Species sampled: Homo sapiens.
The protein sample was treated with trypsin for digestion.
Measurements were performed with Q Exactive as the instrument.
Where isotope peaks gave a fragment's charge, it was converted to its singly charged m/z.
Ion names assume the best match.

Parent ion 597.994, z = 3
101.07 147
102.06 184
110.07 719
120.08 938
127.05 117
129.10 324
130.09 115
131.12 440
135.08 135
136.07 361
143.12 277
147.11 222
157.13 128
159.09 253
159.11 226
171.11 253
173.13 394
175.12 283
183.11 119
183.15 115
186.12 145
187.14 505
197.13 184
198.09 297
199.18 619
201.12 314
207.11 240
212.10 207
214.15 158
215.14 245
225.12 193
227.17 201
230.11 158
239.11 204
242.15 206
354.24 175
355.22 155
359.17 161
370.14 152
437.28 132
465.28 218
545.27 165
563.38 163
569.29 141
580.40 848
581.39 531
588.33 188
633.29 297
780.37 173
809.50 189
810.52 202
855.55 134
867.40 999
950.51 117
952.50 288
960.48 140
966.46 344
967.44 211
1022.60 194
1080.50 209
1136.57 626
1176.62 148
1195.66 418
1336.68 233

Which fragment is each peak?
{"Q immonium": 101.07, "E immonium": 102.06, "H immonium": 110.07, "F immonium": 120.08, "y_1-18": 129.10, "y_1-17": 130.09, "Y immonium": 136.07, "y_1": 147.11, "a_2": 214.15, "b_2-17": 225.12, "b_2": 242.15, "y_5": 633.29, "y_6": 780.37, "y_7": 867.40, "y_8": 966.46, "y_10": 1136.57, "y_12": 1336.68}

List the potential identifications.
LQTISIGLVSFGEHYK
Confidence in the match: firm, 99%

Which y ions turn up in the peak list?
y1, y5, y6, y7, y8, y10 and y12.

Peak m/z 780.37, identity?
The ion y_6 accounts for m/z 780.37: the last 6 residues (FGEHYK), charge 1+.

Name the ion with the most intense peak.
The peak at m/z 867.40 belongs to y_7, i.e. the last 7 residues (SFGEHYK), charge 1+.